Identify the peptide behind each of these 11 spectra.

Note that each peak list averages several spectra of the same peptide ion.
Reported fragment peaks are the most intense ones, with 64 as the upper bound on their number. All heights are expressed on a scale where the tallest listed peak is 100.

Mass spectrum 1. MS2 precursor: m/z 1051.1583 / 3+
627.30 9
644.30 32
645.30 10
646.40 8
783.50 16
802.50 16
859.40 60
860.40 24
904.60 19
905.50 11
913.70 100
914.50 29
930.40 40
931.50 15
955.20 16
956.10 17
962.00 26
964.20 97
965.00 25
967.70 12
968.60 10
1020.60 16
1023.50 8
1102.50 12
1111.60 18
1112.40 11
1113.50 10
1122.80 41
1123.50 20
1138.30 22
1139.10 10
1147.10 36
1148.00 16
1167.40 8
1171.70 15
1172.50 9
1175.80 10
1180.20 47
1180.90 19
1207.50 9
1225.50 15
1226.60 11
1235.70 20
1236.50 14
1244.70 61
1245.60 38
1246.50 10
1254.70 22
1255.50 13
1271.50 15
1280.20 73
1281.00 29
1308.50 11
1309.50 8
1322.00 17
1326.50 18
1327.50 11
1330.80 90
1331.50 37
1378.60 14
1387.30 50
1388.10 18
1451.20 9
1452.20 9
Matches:
#1 SYQLTAEDFGLTPYHQEQLAGGTPEENR (99%)
Bond coverage: 16 of 27 | Source protein: Bifunctional protein TrpGD (trpGD, P00904) | Residues: 442-469 | Organism: Escherichia coli
Annotation: y16^2+ at 913.70; y17^2+ at 964.20; y24^2+ at 1330.80; y23^2+ at 1280.20; y22^2+ at 1244.70; y8 at 859.40; y25^2+ at 1387.30; y21^2+ at 1180.20; y20^2+ at 1122.80; y9 at 930.40; b20^2+ at 1147.10; y5 at 644.30; y8 M+1 at 860.40; b23^2+ at 1254.70; b19^2+ at 1111.60; b12 at 1326.50; y18^2+ at 1020.60; y14^2+ at 783.50; y7 at 802.50; y9 M+1 at 931.50; b11 at 1225.50; y11 at 1171.70; b12 M+1 at 1327.50; b11 M+1 at 1226.60; y5 M+1 at 645.30; b21^2+ at 1175.80; y26^2+ at 1451.20; y5-17 at 627.30; b11-18 at 1207.50; y11 M+1 at 1172.50

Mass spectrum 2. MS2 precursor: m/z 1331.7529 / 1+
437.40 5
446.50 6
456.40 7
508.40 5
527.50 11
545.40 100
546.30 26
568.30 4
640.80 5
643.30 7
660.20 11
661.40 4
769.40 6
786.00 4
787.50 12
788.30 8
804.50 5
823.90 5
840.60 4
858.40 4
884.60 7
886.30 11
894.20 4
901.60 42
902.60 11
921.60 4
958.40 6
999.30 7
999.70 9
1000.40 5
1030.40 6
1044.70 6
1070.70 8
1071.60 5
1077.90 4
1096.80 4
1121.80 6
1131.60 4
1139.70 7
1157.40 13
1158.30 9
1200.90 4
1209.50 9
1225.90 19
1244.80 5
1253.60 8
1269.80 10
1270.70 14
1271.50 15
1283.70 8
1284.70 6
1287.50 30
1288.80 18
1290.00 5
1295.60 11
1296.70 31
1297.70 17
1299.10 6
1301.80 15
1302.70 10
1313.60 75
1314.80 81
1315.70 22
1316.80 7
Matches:
#1 SLTEIKDVLASR (99%)
Bond coverage: 3 of 11 | Source protein: DNA-directed RNA polymerase subunit alpha (rpoA, P0A7Z4) | Residues: 299-310 | Organism: Escherichia coli
Annotation: y5 at 545.40; prec-17 at 1314.80; prec-18 at 1313.60; y8 at 901.60; y5 M+1 at 546.30; b7 at 787.50; y8 M+1 at 902.60; b9 at 999.70; b11-18 at 1139.70

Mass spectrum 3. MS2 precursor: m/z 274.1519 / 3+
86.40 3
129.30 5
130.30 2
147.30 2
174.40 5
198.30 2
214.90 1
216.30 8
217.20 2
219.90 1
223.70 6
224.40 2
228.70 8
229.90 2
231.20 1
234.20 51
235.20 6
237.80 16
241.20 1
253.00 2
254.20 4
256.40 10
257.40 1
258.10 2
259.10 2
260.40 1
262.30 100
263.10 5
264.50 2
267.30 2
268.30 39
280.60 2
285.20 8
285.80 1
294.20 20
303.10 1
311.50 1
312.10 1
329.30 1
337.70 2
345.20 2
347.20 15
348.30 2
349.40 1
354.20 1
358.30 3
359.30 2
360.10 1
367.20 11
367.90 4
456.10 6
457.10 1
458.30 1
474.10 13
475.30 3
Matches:
#1 SKEELSK (99%)
Bond coverage: 4 of 6 | Source protein: Uncharacterized protein YqjD (yqjD, P64581) | Residues: 32-38 | Organism: Escherichia coli
Annotation: y2 at 234.20; prec-18^3+ at 268.30; b5^2+ or y5-18^2+ at 294.20; b4^2+ at 237.80; y3 at 347.20; b4 at 474.10; y6^2+ at 367.20; b4 M+1 at 475.30; b3 at 345.20

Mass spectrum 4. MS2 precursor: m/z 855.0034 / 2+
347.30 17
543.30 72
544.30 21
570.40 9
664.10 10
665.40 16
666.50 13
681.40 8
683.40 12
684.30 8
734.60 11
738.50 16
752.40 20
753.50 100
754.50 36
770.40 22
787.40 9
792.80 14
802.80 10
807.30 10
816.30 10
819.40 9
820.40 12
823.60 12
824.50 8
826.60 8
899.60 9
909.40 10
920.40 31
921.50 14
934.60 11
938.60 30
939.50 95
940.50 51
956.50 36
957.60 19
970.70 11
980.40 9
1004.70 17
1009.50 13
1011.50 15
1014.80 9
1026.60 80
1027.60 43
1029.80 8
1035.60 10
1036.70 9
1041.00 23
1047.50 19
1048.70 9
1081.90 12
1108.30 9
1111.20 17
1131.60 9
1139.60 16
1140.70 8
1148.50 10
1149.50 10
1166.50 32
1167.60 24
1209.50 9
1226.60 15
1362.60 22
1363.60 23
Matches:
#1 VAQLASLSWPIPVSLK (90%)
Bond coverage: 7 of 15 | Source protein: Anhydro-N-acetylmuramic acid kinase (anmK, P77570) | Residues: 30-45 | Organism: Escherichia coli
Annotation: y7 at 753.50; y8 at 939.50; y9 at 1026.60; y5 at 543.30; y8 M+1 at 940.50; y9 M+1 at 1027.60; y7 M+1 at 754.50; b9 at 956.50; b11 at 1166.50; b11 M+1 at 1167.60; b13 M+1 at 1363.60; b8 at 770.40; b13 at 1362.60; y5 M+1 at 544.30; b8-18 at 752.40; b9 M+1 at 957.60; y3 at 347.30; b7-18 at 665.40; y10 at 1139.60; y11 at 1226.60; y9-17 at 1009.50; b7 at 683.40; b10-18 at 1035.60; b6 or y10^2+ at 570.40; y10 M+1 at 1140.70

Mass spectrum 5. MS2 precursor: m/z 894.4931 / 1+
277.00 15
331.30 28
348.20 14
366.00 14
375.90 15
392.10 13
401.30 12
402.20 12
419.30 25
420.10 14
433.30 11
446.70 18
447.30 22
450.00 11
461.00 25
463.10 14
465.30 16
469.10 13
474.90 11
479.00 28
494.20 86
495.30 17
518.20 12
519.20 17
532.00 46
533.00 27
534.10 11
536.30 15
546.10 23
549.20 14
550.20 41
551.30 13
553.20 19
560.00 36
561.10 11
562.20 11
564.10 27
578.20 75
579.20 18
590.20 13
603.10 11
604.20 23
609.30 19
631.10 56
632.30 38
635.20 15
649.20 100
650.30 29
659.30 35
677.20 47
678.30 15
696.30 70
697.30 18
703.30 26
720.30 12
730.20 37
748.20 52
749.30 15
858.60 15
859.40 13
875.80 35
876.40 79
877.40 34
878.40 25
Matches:
#1 VVSDYLAK (99%)
Bond coverage: 6 of 7 | Source protein: Aconitate hydratase A (acnA, P25516) | Residues: 475-482 | Organism: Escherichia coli
Annotation: a6 at 649.20; y4 at 494.20; prec-18 at 876.40; y6 at 696.30; b7 at 748.20; b6 at 677.20; b7-18 at 730.20; b6-18 at 659.30; b5 at 564.10; b5-18 at 546.10; y5 at 609.30; y6 M+1 at 697.30; y4 M+1 at 495.30; b6 M+1 at 678.30; b7 M+1 at 749.30; a7 at 720.30

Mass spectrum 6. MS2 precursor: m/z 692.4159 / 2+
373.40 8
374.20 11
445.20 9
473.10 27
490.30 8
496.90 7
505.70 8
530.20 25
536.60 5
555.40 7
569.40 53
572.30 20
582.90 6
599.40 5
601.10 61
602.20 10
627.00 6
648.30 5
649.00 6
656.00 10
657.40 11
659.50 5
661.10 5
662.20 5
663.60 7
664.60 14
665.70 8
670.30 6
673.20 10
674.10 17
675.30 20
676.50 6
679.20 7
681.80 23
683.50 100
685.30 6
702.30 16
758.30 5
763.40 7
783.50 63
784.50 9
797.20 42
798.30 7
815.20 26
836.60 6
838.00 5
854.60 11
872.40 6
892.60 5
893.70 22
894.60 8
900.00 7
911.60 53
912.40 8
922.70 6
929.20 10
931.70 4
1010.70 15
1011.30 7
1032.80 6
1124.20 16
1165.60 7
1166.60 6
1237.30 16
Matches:
#1 Q[Gln->pyro-Glu]YVVGATLPVLLK (99%)
Bond coverage: 8 of 12 | Source protein: Bacteriophage adsorption protein A (nfrA, P31600) | Residues: 316-328 | Organism: Escherichia coli
Annotation: prec-18^2+ at 683.50; y7 at 783.50; b6 at 601.10; y5 at 569.40; y9 at 911.60; b4 at 473.10; b8 at 815.20; b5 at 530.20; b7 at 702.30; y10 at 1010.70; b3 at 374.20; y8 at 854.60; b6 M+1 at 602.20; a4 at 445.20; y7 M+1 at 784.50; y3 at 373.40; y10^2+ at 505.70; y11^2+ at 555.40; b7-17 at 685.30; y8-18 at 836.60

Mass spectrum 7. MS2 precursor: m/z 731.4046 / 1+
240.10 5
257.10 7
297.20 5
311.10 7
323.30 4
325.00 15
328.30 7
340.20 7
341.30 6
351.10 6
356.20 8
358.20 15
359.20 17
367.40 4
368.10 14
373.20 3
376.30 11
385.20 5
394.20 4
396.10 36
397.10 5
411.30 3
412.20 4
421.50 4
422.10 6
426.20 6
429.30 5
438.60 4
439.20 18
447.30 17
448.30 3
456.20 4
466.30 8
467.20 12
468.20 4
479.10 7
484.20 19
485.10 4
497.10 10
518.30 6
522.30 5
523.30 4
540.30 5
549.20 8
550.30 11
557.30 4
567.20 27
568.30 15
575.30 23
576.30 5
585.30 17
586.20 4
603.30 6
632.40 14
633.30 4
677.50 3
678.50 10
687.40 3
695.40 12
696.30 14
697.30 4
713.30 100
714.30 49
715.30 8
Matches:
#1 VGGAAQTK (99%)
Bond coverage: 6 of 7 | Source protein: ATP synthase subunit alpha (atpA, P0ABB0) | Residues: 377-384 | Organism: Escherichia coli
Annotation: prec-18 at 713.30; y6 at 575.30; b6 at 484.20; y4 at 447.30; y3-17 at 359.20; b7 at 585.30; y3-18 at 358.20; y7 at 632.40; y3 at 376.30; b6-18 at 466.30; y6 M+1 at 576.30; y7 M+1 at 633.30; b6 M+1 at 485.10; b7 M+1 at 586.20; y4 M+1 at 448.30

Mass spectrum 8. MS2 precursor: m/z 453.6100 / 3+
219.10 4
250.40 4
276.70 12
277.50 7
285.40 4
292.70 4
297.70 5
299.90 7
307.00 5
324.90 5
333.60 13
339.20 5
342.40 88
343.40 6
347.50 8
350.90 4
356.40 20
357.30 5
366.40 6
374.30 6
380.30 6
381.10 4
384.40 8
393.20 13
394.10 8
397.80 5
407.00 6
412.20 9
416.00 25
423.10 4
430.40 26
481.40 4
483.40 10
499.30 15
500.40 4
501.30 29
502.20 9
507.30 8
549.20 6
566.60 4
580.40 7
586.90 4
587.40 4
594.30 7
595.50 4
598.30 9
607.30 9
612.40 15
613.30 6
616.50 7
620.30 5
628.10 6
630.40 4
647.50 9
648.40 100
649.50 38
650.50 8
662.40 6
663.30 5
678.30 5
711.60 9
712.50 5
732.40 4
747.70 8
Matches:
#1 RKVDLVFAPSVK (99%)
Bond coverage: 8 of 11 | Source protein: Pantothenate synthetase (panC, P31663) | Residues: 85-96 | Organism: Escherichia coli
Annotation: y6 at 648.40; y6 M+1 at 649.50; y5 at 501.30; y4 at 430.40; b6^2+ or a3 at 356.40; b4 at 499.30; b5 at 612.40; y5-18 at 483.40; b6 at 711.60; y5 M+1 at 502.20; b11^2+ at 607.30; b6-18^2+ at 347.50; y7 at 747.70; b3 at 384.40; b5 M+1 at 613.30; b6 M+1 at 712.50; b2 at 285.40; b4 M+1 at 500.40

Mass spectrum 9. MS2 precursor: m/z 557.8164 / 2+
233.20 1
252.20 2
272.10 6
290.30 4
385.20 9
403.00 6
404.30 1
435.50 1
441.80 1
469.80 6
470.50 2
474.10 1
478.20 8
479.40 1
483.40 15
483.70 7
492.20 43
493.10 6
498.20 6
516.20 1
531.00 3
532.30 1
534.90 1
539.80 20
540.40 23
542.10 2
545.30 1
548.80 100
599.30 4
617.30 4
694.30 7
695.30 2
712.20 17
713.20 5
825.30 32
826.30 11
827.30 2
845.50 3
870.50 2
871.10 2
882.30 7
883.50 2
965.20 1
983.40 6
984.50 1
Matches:
#1 NHFVTILGTI (99%)
Bond coverage: 6 of 9 | Source protein: Outer membrane protein Slp (slp, P37194) | Residues: 109-118 | Organism: Escherichia coli
Annotation: prec-18^2+ at 548.80; b9^2+ at 492.20; b7 at 825.30; b6 at 712.20; b9-18^2+ at 483.40; b7 M+1 at 826.30; y4-18 at 385.20; b8 at 882.30; b6-18 at 694.30; y3-18 at 272.10; b9 at 983.40; y4 at 403.00; b6 M+1 at 713.20; y6 at 617.30; y3 at 290.30; y8-18 at 845.50; b2 at 252.20; b9 M+1 at 984.50

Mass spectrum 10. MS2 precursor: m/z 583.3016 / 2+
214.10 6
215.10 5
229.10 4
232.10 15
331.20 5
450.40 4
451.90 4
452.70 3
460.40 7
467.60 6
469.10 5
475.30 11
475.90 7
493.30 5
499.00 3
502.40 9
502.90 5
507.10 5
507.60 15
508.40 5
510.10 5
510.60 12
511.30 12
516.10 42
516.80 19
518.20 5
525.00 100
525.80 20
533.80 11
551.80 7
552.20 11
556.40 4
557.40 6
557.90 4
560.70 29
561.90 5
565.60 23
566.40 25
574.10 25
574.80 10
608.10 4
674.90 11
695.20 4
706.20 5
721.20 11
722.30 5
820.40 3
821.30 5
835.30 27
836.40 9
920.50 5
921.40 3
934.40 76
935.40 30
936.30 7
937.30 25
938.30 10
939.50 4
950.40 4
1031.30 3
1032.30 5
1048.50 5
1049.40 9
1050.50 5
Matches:
#1 VEGGQHLNVNV (99%)
Bond coverage: 7 of 10
Annotation: b10^2+ or y10-18^2+ at 525.00; b9 at 934.40; b9 M+1 at 935.40; b8 at 835.30; prec-18^2+ at 574.10; y9 at 937.30; y2 at 232.10; y10^2+ at 533.80; b7 at 721.20; y9 M+1 at 938.30; b8 M+1 at 836.40; y10-17 at 1049.40; y2-18 at 214.10; y3 at 331.20; y10-17 M+1 at 1050.50; b7 M+1 at 722.30; b2 at 229.10; y6 at 695.20; b6 at 608.10; b10-17 at 1031.30

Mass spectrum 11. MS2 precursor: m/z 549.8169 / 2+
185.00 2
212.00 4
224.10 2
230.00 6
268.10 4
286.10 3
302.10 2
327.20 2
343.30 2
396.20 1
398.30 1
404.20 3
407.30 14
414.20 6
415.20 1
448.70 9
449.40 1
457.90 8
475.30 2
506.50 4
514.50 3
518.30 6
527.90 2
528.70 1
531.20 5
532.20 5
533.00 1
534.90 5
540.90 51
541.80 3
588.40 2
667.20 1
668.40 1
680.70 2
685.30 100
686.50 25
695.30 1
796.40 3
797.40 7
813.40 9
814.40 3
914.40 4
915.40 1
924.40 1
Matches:
#1 SPTKPLATQR (99%)
Bond coverage: 7 of 9 | Source protein: NADP-dependent malic enzyme (maeB, P76558) | Residues: 24-33 | Organism: Escherichia coli
Annotation: y6 at 685.30; prec-18^2+ at 540.90; y7^2+ at 407.30; y8-18^2+ at 448.70; y7 at 813.40; y8^2+ at 457.90; b4 at 414.20; y9^2+ at 506.50; y8 at 914.40; b3-18 at 268.10; y7 M+1 at 814.40; y3 at 404.20; y5 at 588.40; y4 at 475.30; b2 at 185.00; b4-18 at 396.20; y8 M+1 at 915.40; b4 M+1 at 415.20

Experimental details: The biological source of the sample is Escherichia coli. Fragmentation technique: CID. Low-resolution MS/MS; allow 0.5 m/z on fragment masses.